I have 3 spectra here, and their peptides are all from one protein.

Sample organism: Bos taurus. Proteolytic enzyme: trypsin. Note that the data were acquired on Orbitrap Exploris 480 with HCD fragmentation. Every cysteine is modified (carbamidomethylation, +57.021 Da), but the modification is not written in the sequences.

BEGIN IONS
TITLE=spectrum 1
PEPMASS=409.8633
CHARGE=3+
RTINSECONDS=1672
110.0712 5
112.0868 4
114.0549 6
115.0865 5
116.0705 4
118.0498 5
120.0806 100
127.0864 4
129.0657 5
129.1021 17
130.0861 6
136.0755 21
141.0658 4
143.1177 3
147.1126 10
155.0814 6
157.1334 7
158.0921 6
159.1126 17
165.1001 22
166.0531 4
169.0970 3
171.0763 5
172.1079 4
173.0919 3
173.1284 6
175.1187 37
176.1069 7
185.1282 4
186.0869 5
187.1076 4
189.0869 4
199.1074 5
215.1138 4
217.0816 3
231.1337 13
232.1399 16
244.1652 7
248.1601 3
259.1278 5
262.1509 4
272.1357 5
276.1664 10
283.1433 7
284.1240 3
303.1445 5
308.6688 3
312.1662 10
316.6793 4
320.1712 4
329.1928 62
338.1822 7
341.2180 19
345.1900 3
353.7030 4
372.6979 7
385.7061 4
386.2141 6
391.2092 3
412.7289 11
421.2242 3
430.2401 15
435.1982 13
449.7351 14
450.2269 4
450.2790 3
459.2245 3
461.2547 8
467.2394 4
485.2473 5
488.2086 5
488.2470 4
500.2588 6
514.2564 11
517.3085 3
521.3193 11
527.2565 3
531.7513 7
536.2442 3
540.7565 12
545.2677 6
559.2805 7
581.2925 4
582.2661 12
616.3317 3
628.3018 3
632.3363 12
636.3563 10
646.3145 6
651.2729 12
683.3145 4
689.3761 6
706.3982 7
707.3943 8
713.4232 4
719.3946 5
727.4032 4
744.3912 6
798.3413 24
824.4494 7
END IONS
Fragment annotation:
  175.1187 y1 +R
  232.1399 y2 +G
  329.1928 y3 +P
  165.1001 y3(2+)
  430.2401 y4 +T
  545.2677 y5 +D
  646.3145 y6 +T
  459.2245 y8(2+) +RD
  540.7565 y9(2+) +Y
  467.2394 b3 +FYR
  582.2661 b4 +D
  683.3145 b5 +T
  798.3413 b6 +D
  158.0921 y1-NH3
  215.1138 y2-NH3
  312.1662 y3-NH3
  527.2565 y5-H2O
  628.3018 y6-H2O
  531.7513 y9-H2O(2+)
  283.1433 a2
  127.0864 int(PG-CO)
  155.0814 int(PG)
  189.0869 int(DT-CO)
  199.1074 int(TP)
  217.0816 int(DT)
  272.1357 int(RD)
  320.1712 int(YR)
  435.1982 int(YRD)
  488.2086 int(RDTD)
  536.2442 int(YRDT)
  112.0868 imm(R-NH3)
  120.0806 imm(F)
  136.0755 imm(Y)
Leading candidate: FYRDTDTPGR - very high, 99%

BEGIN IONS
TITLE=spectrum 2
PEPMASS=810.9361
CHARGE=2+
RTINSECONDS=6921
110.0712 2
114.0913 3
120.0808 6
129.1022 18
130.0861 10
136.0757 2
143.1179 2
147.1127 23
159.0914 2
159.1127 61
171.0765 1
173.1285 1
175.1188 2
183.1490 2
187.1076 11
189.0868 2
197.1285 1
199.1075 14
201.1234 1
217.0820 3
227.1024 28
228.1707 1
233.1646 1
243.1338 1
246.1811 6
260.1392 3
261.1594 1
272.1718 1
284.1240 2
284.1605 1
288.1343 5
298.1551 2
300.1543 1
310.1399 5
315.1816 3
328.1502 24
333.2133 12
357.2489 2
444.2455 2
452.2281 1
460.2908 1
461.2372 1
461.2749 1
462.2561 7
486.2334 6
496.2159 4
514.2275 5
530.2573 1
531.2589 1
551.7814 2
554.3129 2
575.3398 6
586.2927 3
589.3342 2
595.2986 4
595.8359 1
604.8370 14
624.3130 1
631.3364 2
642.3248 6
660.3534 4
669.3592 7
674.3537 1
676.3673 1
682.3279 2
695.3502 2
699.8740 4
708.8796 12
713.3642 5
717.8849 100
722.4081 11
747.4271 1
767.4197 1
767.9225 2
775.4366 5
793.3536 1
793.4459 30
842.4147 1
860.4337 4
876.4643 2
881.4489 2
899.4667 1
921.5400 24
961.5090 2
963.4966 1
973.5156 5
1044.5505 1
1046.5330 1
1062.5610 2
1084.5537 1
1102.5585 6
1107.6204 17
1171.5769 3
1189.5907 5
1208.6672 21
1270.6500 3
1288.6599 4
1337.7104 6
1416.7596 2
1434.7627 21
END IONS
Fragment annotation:
  147.1127 y1 +K
  246.1811 y2 +V
  333.2133 y3 +S
  462.2561 y4 +E
  575.3398 y5 +L
  722.4081 y6 +F
  793.4459 y7 +A
  921.5400 y8 +K
  461.2749 y8(2+)
  1107.6204 y9 +W
  554.3129 y9(2+)
  1208.6672 y10 +T
  604.8370 y10(2+)
  1337.7104 y11 +E
  669.3592 y11(2+)
  1434.7627 y12 +P
  717.8849 y12(2+)
  767.4197 y13(2+) +V
  187.1076 b2 +SV
  284.1605 b3 +P
  899.4667 b8
  1046.5330 b9 +F
  1288.6599 b11 +LE
  129.1022 y1-H2O
  130.0861 y1-NH3
  228.1707 y2-H2O
  444.2455 y4-H2O
  775.4366 y7-H2O
  595.8359 y10-H2O(2+)
  660.3534 y11-H2O(2+)
  1416.7596 y12-H2O
  708.8796 y12-H2O(2+)
  881.4489 b8-H2O
  1270.6500 b11-H2O
  159.1127 a2
  189.0868 int(ES-CO)
  197.1285 int(VP)
  199.1075 int(PE-CO)
  217.0820 int(ES)
  227.1024 int(PE)
  233.1646 int(FL-CO)
  243.1338 int(LE)
  260.1392 int(TW-CO)
  261.1594 int(FL)
  288.1343 int(TW)
  310.1399 int(PET-H2O)
  315.1816 int(WK)
  328.1502 int(PET)
  460.2908 int(KAFL)
  461.2372 int(AFLE)
  514.2275 int(PETW)
  642.3248 int(PETWK)
  713.3642 int(PETWKA)
  120.0808 imm(F)
  159.0914 imm(W)
  767.9225 y13(2+) M+1
Leading candidate: SVPETWKAFLESVK - very high, 99%

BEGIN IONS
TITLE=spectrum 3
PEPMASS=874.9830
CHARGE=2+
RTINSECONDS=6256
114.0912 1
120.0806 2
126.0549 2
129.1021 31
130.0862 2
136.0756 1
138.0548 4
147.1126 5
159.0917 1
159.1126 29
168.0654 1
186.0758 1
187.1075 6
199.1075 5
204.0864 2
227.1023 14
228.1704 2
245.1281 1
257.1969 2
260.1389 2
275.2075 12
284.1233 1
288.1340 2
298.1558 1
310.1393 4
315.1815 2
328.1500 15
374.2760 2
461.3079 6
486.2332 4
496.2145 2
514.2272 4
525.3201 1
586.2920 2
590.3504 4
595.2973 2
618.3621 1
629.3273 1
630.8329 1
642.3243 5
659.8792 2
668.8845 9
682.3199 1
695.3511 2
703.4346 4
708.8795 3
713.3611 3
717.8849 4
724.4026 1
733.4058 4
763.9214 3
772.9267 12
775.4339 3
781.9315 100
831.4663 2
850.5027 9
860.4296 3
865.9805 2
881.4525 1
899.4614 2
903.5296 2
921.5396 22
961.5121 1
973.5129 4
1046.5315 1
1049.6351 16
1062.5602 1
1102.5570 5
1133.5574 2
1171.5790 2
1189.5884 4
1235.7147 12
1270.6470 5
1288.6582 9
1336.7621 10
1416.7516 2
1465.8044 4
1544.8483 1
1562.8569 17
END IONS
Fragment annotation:
  147.1126 y1 +K
  275.2075 y2 +K
  374.2760 y3 +V
  461.3079 y4 +S
  590.3504 y5 +E
  703.4346 y6 +L
  850.5027 y7 +F
  921.5396 y8 +A
  1049.6351 y9 +K
  525.3201 y9(2+)
  1235.7147 y10 +W
  618.3621 y10(2+)
  1336.7621 y11 +T
  668.8845 y11(2+)
  1465.8044 y12 +E
  733.4058 y12(2+)
  1562.8569 y13 +P
  781.9315 y13(2+)
  831.4663 y14(2+) +V
  187.1075 b2 +SV
  899.4614 b8
  1046.5315 b9 +F
  1288.6582 b11 +LE
  129.1021 y1-H2O
  130.0862 y1-NH3
  257.1969 y2-H2O
  903.5296 y8-H2O
  659.8792 y11-H2O(2+)
  724.4026 y12-H2O(2+)
  1544.8483 y13-H2O
  772.9267 y13-H2O(2+)
  682.3199 b6-H2O
  881.4525 b8-H2O
  1270.6470 b11-H2O
  159.1126 a2
  865.9805 precursor-H2O(2+)
  199.1075 int(PE-CO)
  227.1023 int(PE)
  228.1704 int(VK)
  260.1389 int(TW-CO)
  288.1340 int(TW)
  310.1393 int(PET-H2O)
  315.1815 int(WK)
  328.1500 int(PET)
  514.2272 int(PETW)
  642.3243 int(PETWK)
  713.3611 int(PETWKA)
  120.0806 imm(F)
  159.0917 imm(W)
Leading candidate: SVPETWKAFLESVKK - very high, 99%

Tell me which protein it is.
Peripherin-2 (PRPH2, P17810).

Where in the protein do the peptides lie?
FYRDTDTPGR (140-149), SVPETWKAFLESVK (311-324), SVPETWKAFLESVKK (311-325).

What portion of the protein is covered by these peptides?
Of 346 residues, they cover 25 (7%).